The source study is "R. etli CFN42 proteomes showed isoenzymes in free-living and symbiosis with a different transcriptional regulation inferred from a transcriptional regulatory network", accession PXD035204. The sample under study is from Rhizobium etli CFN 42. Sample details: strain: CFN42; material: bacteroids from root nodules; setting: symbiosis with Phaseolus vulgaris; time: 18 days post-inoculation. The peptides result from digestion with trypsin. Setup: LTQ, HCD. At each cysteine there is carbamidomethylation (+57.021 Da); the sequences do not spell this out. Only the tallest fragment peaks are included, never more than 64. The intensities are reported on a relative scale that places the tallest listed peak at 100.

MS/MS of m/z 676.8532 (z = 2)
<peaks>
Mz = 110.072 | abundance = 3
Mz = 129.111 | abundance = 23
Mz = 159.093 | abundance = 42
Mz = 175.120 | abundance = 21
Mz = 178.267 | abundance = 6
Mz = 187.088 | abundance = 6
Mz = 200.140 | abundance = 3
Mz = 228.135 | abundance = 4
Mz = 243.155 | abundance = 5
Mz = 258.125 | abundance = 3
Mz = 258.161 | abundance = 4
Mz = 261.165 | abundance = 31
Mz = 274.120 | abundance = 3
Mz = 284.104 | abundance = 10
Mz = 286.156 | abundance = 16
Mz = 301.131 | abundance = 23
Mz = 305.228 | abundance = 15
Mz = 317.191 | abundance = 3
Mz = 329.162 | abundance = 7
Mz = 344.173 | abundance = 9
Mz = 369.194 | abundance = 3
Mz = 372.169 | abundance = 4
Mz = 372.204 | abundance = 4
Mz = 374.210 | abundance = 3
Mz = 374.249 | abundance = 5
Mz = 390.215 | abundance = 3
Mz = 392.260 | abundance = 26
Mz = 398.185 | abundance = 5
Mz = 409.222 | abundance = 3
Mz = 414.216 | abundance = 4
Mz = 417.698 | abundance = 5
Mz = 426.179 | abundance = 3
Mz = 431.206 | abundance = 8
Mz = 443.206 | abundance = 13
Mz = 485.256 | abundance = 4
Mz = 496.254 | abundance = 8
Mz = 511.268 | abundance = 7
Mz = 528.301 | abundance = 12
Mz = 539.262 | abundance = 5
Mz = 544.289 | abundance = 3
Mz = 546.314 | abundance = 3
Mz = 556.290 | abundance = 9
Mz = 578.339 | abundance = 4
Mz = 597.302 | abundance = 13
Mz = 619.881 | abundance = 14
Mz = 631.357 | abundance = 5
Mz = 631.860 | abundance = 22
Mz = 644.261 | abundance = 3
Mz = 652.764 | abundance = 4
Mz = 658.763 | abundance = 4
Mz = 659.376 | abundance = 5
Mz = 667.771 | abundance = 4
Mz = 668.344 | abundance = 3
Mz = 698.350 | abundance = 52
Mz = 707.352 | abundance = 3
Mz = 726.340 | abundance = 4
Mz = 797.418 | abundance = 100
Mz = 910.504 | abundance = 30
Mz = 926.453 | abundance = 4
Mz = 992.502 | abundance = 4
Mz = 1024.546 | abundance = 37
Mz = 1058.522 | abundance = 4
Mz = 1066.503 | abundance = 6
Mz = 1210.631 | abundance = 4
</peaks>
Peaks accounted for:
m/z 159.093: W immonium
m/z 175.120: y(1)
m/z 200.140: internal-NI-CO
m/z 228.135: internal-NI
m/z 258.125: internal-AW
m/z 301.131: internal-WN
m/z 329.162: b(3)
m/z 372.169: internal-AWN
m/z 409.222: y(3)
m/z 414.216: internal-WNI
m/z 426.179: b(4)-NH3
m/z 443.206: b(4)
m/z 485.256: internal-AWNI
m/z 496.254: y(4)
m/z 539.262: b(5)-NH3
m/z 556.290: b(5)
m/z 597.302: y(5)
m/z 668.344: precursor-NH3 2+
m/z 698.350: y(6)
m/z 797.418: y(7)
m/z 910.504: y(8)
m/z 1024.546: y(9)
m/z 1210.631: y(10)
Putative IDs:
* AAWNIVTTSYAR - near certain, 99%
PTMs: none | Elemental formula: C61H93N17O18 | Calculated mass: 1351.6884 Da | Mass error: +2.5 ppm | Matched intensity: 56% | Backbone bonds with an ion: 9 of 11 | Source protein: Monooxygenase protein (RHE_CH01460, Q2KA73) | Protein positions: 120-131 | Taxon: Rhizobium etli